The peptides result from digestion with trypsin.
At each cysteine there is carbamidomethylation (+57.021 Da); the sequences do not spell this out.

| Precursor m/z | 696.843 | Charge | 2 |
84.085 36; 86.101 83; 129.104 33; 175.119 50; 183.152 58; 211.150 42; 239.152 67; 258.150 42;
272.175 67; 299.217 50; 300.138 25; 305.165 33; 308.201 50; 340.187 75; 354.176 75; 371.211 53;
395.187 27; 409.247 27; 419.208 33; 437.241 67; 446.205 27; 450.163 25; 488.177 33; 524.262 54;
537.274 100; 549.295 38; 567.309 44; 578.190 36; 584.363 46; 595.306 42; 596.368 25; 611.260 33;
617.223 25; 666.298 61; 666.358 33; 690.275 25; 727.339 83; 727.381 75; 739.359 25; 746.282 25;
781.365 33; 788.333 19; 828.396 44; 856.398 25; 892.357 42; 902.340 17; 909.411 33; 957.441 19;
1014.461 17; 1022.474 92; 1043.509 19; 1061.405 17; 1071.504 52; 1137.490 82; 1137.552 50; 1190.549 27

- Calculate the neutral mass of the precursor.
  Evaluating 2 × (m/z − 1.00728) gives 1391.671 Da.

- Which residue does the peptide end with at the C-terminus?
  Arginine [R].

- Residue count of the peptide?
  The peptide has 12 residues.

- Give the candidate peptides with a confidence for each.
  - VRDLQDETGGFR - 99%

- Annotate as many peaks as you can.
  y5 537.274; y9 1022.474; b3-NH3 354.176; b6 727.381; b2-NH3 239.152; b3 371.211; b10 1071.504; y1 175.119; y2-NH3 305.165; y4-NH3 419.208; y8 909.411; y8-H2O²⁺ 446.205; a10 1043.509